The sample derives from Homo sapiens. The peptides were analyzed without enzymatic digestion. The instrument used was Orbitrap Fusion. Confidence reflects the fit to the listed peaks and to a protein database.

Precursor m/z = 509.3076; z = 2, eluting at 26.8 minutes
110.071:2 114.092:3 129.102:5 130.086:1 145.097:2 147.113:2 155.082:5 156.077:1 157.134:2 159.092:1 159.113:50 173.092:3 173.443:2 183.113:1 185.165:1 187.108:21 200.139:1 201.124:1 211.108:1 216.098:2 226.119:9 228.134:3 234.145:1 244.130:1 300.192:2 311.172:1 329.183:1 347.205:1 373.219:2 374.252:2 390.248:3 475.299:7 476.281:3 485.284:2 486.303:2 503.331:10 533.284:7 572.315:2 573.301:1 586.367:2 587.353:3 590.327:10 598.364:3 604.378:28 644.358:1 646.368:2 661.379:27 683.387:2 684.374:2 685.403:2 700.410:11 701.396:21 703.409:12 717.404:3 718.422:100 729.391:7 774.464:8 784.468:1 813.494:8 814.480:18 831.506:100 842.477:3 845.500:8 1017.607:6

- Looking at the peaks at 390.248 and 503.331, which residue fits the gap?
  Here the gap is 113.083, a match for leucine or isoleucine (L/I) with its residue mass of 113.084.

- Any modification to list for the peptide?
  No, none.

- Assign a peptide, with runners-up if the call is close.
  SVINTLRSK 0.99

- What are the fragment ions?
  y1 147.113; y2 234.145; y3 390.248; y4 503.331; y5 604.378; y6 718.422; y7 831.506; b2 187.108; b3 300.192; b7 784.468; y1-H2O 129.102; y1-NH3 130.086; y3-NH3 373.219; y4-NH3 486.303; y5-H2O 586.367; y5-NH3 587.353; y6-H2O 700.410; y6-NH3 701.396; y7-H2O 813.494; y7-NH3 814.480; a2 159.113; p 1017.607; int(IN-CO) 200.139; int(NT) 216.098; int(IN) 228.134; int(INT-H2O) 311.172; int(INT) 329.183; int(NTLR) 485.284

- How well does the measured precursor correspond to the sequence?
  Calculated m/z: 509.3062; error: +2.8 ppm.

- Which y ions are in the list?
  y1, y2, y3, y4, y5, y6 and y7.

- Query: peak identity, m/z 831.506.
  For m/z 831.506, the assignment is y7: the last 7 residues (INTLRSK), charge 1+.